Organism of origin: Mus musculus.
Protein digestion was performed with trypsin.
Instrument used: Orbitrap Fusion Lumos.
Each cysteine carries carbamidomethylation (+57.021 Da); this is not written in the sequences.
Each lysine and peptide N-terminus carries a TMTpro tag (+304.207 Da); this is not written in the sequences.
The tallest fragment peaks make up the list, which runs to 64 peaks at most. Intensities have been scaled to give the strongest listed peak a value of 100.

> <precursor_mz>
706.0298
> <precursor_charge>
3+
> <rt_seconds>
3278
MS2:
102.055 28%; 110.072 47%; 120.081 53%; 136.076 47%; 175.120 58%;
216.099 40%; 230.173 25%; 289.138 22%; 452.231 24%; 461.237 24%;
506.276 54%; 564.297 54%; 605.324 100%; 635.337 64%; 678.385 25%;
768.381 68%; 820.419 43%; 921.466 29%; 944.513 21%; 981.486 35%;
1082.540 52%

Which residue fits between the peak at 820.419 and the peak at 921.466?
Gap: 101.047 | Match: threonine (T) | Residue mass: 101.048

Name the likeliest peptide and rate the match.
QGDTNTITNVFDTVMR
Confidence in the match: 0.99

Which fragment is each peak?
imm. F: 120.081
y1: 175.120
internal TN: 216.099
y2-NH3: 289.138
y4: 506.276
b3: 605.324
y6: 768.381
b5: 820.419
b6: 921.466
y8: 981.486
y9: 1082.540

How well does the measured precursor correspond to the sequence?
Taking 706.0270 as the calculated m/z, the error equals +4.0 ppm.

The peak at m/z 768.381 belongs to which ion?
m/z 768.381 = y6; the last 6 residues (FDTVMR), charge 1+.